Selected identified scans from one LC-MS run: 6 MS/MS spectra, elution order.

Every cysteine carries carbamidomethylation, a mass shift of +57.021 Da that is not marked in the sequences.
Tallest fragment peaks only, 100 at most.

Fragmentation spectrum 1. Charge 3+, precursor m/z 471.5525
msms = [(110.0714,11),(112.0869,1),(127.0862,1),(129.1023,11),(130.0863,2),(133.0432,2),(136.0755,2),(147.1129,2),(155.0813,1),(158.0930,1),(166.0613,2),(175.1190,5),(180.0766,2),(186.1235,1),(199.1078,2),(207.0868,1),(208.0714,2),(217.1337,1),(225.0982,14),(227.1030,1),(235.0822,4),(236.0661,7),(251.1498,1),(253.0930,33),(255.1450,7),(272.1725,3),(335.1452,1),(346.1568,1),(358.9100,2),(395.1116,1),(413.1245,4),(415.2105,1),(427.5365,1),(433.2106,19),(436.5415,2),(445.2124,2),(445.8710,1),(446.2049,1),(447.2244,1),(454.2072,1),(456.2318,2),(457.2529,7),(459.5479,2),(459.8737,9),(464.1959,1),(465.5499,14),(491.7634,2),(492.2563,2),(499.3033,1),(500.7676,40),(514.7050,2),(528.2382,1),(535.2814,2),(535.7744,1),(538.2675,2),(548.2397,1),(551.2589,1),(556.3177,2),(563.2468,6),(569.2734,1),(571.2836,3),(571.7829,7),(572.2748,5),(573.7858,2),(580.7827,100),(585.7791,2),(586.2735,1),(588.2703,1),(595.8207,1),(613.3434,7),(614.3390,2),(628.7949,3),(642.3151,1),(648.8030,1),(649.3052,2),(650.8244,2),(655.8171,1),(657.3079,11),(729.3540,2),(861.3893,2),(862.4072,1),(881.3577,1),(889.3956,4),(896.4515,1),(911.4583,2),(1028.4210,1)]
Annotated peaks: 110.0714 (immonium H), 112.0869 (immonium R-NH3), 133.0432 (immonium C(cam)), 158.0930 (y1-NH3), 175.1190 (y1), 225.0982 (a2), 235.0822 (b2-H2O), 253.0930 (b2), 255.1450 (y2-NH3), 272.1725 (y2), 395.1116 (b3-H2O), 413.1245 (b3), 433.2106 (y13+++), 457.2529 (y10++), 465.5499 (p-H2O+++), 491.7634 (y11-H2O++), 492.2563 (y11-NH3++), 499.3033 (y5), 500.7676 (y11++), 514.7050 (b11++), 556.3177 (y6), 571.7829 (y12-H2O++), 572.2748 (y12-NH3++), 580.7827 (y12++), 613.3434 (y7), 649.3052 (y13++)
Candidate peptides:
1. DHCSGSRGGGGLPR | secure, 99%
Calculated monoisotopic mass: 1411.6375 Da; Precursor mass error: -1.3 ppm; Intensity explained: 70%; Measured neutral mass: 1411.636 Da

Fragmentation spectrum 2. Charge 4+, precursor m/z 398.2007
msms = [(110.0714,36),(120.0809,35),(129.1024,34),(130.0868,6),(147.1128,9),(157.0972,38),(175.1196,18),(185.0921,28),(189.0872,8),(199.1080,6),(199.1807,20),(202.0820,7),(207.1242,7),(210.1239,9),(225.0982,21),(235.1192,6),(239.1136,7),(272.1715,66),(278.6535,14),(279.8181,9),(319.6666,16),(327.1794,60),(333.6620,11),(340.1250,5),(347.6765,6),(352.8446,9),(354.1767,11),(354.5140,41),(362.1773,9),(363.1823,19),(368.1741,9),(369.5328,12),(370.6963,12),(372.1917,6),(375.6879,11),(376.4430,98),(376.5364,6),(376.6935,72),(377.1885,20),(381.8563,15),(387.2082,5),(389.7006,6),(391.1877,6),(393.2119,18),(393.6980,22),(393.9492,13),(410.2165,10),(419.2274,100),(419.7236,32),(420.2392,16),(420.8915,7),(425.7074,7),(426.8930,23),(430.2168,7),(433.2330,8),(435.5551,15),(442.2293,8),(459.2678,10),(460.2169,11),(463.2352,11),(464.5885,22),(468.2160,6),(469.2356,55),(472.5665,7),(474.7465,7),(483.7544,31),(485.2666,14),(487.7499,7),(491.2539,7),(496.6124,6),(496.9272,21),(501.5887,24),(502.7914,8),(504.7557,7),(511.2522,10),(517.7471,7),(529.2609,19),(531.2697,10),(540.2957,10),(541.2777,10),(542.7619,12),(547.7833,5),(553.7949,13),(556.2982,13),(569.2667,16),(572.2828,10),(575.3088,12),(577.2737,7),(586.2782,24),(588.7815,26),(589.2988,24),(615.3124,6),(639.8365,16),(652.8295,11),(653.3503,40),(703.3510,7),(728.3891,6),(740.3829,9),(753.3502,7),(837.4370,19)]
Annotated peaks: 110.0714 (immonium H), 120.0809 (immonium F), 157.0972 (a2), 175.1196 (y1), 185.0921 (b2), 199.1080 (b4-NH3++), 207.1242 (internal-HP-CO), 210.1239 (y3++), 225.0982 (internal-SH), 235.1192 (internal-HP), 272.1715 (y2), 278.6535 (y4++), 279.8181 (y7+++), 327.1794 (y5++), 340.1250 (internal-DSH), 354.5140 (y9+++), 368.1741 (b7-H2O++), 370.6963 (y6++), 376.4430 (y13++++), 376.6935 (y13++++ isotope), 391.1877 (b11+++), 393.6980 (p-H2O++++), 393.9492 (p-NH3++++), 410.2165 (y7-H2O++), 425.7074 (b8++), 435.5551 (y11+++), 442.2293 (internal-PTKD), 460.2169 (b9-H2O++), 469.2356 (y12+++), 472.5665 (b13+++), 487.7499 (y8++), 501.5887 (y13+++), 511.2522 (b5-H2O), 517.7471 (b10++), 529.2609 (b5), 531.2697 (y9++), 556.2982 (y4), 577.2737 (b11-H2O++), 586.2782 (b11++), 588.7815 (y10++), 652.8295 (y11++), 653.3503 (y5), 703.3510 (y12++), 740.3829 (y6), 753.3502 (b7), 837.4370 (y7)
Candidate peptides:
1. SPTKDSHPSPHFPR | secure, 99%
Calculated monoisotopic mass: 1588.7746 Da; Precursor mass error: -0.6 ppm; Intensity explained: 57%; Measured neutral mass: 1588.774 Da

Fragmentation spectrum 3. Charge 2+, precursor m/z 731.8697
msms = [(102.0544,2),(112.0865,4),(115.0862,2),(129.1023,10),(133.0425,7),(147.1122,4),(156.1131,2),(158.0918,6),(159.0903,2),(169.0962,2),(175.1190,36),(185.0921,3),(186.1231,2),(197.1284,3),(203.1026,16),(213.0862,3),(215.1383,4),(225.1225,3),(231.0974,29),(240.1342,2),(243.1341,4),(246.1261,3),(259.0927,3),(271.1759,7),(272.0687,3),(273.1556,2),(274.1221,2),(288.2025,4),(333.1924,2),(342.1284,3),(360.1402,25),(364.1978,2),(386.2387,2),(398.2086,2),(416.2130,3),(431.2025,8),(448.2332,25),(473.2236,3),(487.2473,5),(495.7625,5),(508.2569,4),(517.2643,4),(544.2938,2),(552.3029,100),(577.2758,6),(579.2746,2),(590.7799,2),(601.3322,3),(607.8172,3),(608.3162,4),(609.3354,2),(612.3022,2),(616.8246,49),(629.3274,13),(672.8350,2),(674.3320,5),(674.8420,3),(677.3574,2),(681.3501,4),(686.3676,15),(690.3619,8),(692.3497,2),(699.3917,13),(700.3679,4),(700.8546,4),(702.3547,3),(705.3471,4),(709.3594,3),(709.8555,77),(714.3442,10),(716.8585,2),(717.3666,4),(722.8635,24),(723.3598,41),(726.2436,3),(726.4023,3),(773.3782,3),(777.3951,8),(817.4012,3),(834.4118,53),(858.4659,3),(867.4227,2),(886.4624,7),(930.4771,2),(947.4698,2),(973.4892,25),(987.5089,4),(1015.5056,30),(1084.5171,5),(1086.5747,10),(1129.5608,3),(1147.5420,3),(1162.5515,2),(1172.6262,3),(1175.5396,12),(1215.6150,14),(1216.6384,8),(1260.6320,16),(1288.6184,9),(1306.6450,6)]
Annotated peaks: 102.0544 (immonium E), 112.0865 (immonium R-NH3), 133.0425 (immonium C(cam)), 158.0918 (y1-NH3), 175.1190 (y1), 203.1026 (a2), 213.0862 (b2-H2O), 215.1383 (internal-EI-CO), 225.1225 (internal-EI-H2O), 231.0974 (b2), 243.1341 (internal-EI), 246.1261 (internal-CL-CO), 259.0927 (internal-EE), 271.1759 (y2-NH3), 274.1221 (internal-CL), 288.2025 (y2), 342.1284 (b3-H2O), 360.1402 (b3), 431.2025 (y3-NH3), 448.2332 (y3), 473.2236 (b4), 487.2473 (y8-NH3++), 495.7625 (y8++), 508.2569 (b9++), 552.3029 (y9++), 577.2758 (y4), 601.3322 (a5), 607.8172 (y10-H2O++), 608.3162 (y10-NH3++), 612.3022 (b5-NH3), 616.8246 (y10++), 629.3274 (b5), 672.8350 (y11-NH3++), 681.3501 (y11++), 690.3619 (y5), 722.8635 (p-H2O++), 723.3598 (p-NH3++), 773.3782 (b7), 777.3951 (y6), 834.4118 (y7), 858.4659 (a8), 886.4624 (b8), 973.4892 (y8-NH3), 987.5089 (a9), 1015.5056 (b9), 1086.5747 (y9-NH3), 1147.5420 (a10), 1175.5396 (b10), 1215.6150 (y10-NH3), 1260.6320 (a11), 1288.6184 (b11)
Candidate peptides:
1. TEEIRGSLECLR | secure, 99%
Calculated monoisotopic mass: 1461.7246 Da; Precursor mass error: +0.2 ppm; Intensity explained: 73%; Measured neutral mass: 1461.725 Da
Probably co-isolated: SGKLLQVGYTPDGK/2 at m/z 731.90, with 147.1122 (y1), 273.1556 (b3), 386.2387 (b4), 416.2130 (y4), 517.2643 (y5)

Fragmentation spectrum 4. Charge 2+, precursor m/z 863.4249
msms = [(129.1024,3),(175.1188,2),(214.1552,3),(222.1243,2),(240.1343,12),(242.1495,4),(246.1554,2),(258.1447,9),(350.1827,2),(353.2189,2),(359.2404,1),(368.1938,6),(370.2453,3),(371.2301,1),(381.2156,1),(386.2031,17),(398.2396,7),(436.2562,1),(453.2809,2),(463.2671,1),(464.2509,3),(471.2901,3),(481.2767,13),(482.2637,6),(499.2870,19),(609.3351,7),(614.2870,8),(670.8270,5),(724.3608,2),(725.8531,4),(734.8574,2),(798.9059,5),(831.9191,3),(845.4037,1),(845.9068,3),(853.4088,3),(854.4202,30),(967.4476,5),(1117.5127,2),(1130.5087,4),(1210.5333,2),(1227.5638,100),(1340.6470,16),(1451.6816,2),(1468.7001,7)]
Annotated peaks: 175.1188 (y1), 214.1552 (internal-QL-CO), 240.1343 (b2-H2O), 242.1495 (internal-QL), 246.1554 (y2), 258.1447 (b2), 359.2404 (y3), 368.1938 (b3-H2O), 370.2453 (internal-KQL), 386.2031 (b3), 471.2901 (a4), 481.2767 (b4-H2O), 482.2637 (b4-NH3), 499.2870 (b4), 609.3351 (y5), 614.2870 (y10++), 670.8270 (y11++), 724.3608 (y6), 725.8531 (y12-H2O++), 734.8574 (y12++), 798.9059 (y13++), 853.4088 (y7), 854.4202 (p-H2O++), 967.4476 (y8), 1117.5127 (b9), 1130.5087 (y9), 1210.5333 (y10-NH3), 1227.5638 (y10), 1340.6470 (y11), 1451.6816 (y12-NH3), 1468.7001 (y12)
Candidate peptides:
1. EKQLPYNEDSYLAR | secure, 99%
Calculated monoisotopic mass: 1724.8370 Da; Precursor mass error: -1.0 ppm; Intensity explained: 90%; Measured neutral mass: 1724.835 Da

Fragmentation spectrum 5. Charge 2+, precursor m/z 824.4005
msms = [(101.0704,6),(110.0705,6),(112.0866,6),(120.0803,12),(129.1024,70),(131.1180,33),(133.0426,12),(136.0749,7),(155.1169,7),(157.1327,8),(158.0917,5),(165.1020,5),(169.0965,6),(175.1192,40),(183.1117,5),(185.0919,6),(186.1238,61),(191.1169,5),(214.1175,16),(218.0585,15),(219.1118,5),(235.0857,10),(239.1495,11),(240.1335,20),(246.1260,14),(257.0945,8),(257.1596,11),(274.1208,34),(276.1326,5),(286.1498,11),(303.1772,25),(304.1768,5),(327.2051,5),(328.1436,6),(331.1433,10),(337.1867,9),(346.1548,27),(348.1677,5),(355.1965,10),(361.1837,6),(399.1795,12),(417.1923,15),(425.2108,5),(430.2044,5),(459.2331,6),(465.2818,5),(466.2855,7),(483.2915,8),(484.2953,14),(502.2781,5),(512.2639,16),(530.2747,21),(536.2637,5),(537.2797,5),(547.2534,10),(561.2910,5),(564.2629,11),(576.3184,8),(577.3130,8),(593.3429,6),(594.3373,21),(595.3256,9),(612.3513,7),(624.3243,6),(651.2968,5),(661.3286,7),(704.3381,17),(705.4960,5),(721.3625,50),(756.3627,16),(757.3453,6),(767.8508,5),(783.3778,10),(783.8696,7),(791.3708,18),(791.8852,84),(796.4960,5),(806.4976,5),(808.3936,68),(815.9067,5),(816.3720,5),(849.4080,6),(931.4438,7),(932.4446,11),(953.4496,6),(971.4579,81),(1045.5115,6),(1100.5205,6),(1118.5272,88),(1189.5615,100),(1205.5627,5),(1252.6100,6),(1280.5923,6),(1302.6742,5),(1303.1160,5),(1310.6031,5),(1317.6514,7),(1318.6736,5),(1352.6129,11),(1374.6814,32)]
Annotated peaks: 101.0704 (immonium Q), 112.0866 (immonium R-NH3), 120.0803 (immonium F), 133.0426 (immonium C(cam)), 136.0749 (immonium Y), 158.0917 (y1-NH3), 175.1192 (y1), 185.0919 (internal-SP), 186.1238 (internal-GK), 191.1169 (internal-AF-CO), 218.0585 (internal-CG), 219.1118 (internal-AF), 246.1260 (a2), 257.1596 (internal-GKA), 274.1208 (b2), 276.1326 (internal-FQ), 286.1498 (y2-NH3), 303.1772 (y2), 331.1433 (b3), 346.1548 (internal-CGK), 417.1923 (internal-CGKA), 459.2331 (b4), 502.2781 (a5), 512.2639 (b5-H2O), 530.2747 (b5), 537.2797 (y4), 547.2534 (b10-H2O++), 704.3381 (y6-NH3), 721.3625 (y6), 767.8508 (y13++), 791.3708 (y7-NH3), 808.3936 (y7), 953.4496 (y8-H2O), 971.4579 (y8), 1100.5205 (y9-H2O), 1118.5272 (y9), 1189.5615 (y10), 1317.6514 (y11), 1374.6814 (y12)
Candidate peptides:
1. ICGKAFYSPSSFQR | secure, 99%
Calculated monoisotopic mass: 1646.7875 Da; Precursor mass error: -0.6 ppm; Intensity explained: 58%; Measured neutral mass: 1646.786 Da

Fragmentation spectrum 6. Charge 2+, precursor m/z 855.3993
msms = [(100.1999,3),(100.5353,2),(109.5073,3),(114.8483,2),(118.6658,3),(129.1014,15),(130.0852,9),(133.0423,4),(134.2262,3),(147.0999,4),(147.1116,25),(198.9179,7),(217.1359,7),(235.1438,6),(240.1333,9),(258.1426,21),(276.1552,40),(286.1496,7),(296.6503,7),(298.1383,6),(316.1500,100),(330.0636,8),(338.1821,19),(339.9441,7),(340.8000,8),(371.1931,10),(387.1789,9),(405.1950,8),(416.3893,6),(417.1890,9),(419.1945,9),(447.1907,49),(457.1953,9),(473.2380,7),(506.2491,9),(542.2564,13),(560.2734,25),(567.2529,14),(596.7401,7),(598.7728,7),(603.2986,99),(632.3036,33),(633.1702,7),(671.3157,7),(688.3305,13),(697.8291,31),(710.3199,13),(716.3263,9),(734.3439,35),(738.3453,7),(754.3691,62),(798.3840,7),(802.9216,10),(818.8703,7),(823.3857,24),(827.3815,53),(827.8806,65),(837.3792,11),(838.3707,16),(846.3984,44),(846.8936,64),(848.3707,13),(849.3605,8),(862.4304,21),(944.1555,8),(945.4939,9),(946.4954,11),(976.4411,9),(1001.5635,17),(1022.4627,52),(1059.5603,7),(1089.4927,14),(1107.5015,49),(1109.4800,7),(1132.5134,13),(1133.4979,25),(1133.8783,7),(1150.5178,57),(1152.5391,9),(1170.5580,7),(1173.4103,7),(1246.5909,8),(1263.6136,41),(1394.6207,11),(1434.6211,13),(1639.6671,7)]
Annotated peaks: 129.1014 (y1-H2O), 130.0852 (y1-NH3), 133.0423 (immonium C(cam)), 147.1116 (y1), 258.1426 (y2-H2O), 276.1552 (y2), 298.1383 (b3-H2O), 316.1500 (b3), 405.1950 (y3), 417.1890 (internal-QCK), 419.1945 (a4), 447.1907 (b4), 457.1953 (internal-PTEE), 506.2491 (y4), 542.2564 (b5-H2O), 560.2734 (b5), 567.2529 (y9-NH3++), 603.2986 (y5), 632.3036 (y10++), 671.3157 (b6-NH3), 688.3305 (b6), 697.8291 (y11++), 716.3263 (y6-H2O), 734.3439 (y6), 754.3691 (y12++), 846.3984 (p-H2O++), 846.8936 (p-NH3++), 848.3707 (b7), 862.4304 (y7), 976.4411 (b8), 1022.4627 (y8), 1089.4927 (b9-H2O), 1107.5015 (b9), 1132.5134 (y9-H2O), 1133.4979 (y9-NH3), 1150.5178 (y9), 1246.5909 (y10-NH3), 1263.6136 (y10), 1394.6207 (y11), 1434.6211 (b12)
Candidate peptides:
1. SDLMLQCKMPTEEK | secure, 99%
Calculated monoisotopic mass: 1708.7834 Da; Precursor mass error: +0.4 ppm; Intensity explained: 70%; Measured neutral mass: 1708.784 Da

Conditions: Recorded for this sample: run type: standard. Fragmentation method: HCD. Source: synthetic peptides.